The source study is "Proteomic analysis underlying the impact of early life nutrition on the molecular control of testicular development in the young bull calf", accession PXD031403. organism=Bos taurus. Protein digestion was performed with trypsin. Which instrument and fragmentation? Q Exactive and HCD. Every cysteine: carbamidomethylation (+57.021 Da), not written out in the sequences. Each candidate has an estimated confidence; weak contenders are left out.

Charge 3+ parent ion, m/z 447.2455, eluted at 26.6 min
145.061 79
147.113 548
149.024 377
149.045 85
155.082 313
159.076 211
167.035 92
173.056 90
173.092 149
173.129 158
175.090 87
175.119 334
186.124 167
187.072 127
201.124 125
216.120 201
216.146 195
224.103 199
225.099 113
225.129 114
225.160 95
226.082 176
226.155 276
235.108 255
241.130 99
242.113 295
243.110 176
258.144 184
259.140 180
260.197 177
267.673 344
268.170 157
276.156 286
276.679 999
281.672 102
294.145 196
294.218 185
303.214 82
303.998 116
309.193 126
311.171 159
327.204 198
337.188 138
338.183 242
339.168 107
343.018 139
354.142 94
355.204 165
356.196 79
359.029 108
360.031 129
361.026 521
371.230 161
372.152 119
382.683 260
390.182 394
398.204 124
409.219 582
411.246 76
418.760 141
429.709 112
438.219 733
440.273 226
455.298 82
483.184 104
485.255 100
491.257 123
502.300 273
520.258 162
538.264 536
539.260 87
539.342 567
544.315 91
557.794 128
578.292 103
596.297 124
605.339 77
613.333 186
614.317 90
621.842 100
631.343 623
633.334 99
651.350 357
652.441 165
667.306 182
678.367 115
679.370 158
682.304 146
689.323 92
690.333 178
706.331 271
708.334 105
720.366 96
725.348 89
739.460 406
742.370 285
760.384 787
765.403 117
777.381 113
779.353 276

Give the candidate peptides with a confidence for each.
PKPGSIEENQLK - secure

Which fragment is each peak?
147.11  y1
225.13  b5-H2O²⁺
226.16  b2
260.20  y2
281.67  b6-H2O²⁺
371.23  y3-NH3
502.30  y4
557.79  y10²⁺
613.33  y5-H2O
614.32  y5-NH3
621.84  y11²⁺
631.34  y5
742.37  y6-H2O
760.38  y6

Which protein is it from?
Non-muscle caldesmon (CALD1, Q27976), residues 54 to 65 (shared; other genes: 2).

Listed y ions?
y1, y2, y4, y5, y6, y10 and y11.